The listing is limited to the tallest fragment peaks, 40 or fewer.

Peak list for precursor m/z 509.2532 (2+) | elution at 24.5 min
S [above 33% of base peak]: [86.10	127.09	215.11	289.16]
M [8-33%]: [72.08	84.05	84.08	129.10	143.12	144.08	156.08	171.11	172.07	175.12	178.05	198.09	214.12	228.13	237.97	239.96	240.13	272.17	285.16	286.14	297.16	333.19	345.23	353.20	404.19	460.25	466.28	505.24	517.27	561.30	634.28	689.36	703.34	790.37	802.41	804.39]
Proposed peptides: {"[+43.0058]-GLDQTDAVR": "75%", "something else": "25%"}
Assigned peaks: y1 175.12; y3 345.23; y4 460.25; y5 561.30; y6 689.36; y7 804.39; b2 214.12; internal DAV 286.14; V immonium 72.08; Q-NH3 immonium 84.05; L/I immonium 86.10

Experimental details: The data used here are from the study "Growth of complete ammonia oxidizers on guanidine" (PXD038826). In terms of species, the sample is from Candidatus Nitrospira inopinata. Enzyme: trypsin. Fragmentation was carried out by HCD, with Q Exactive HF as the instrument.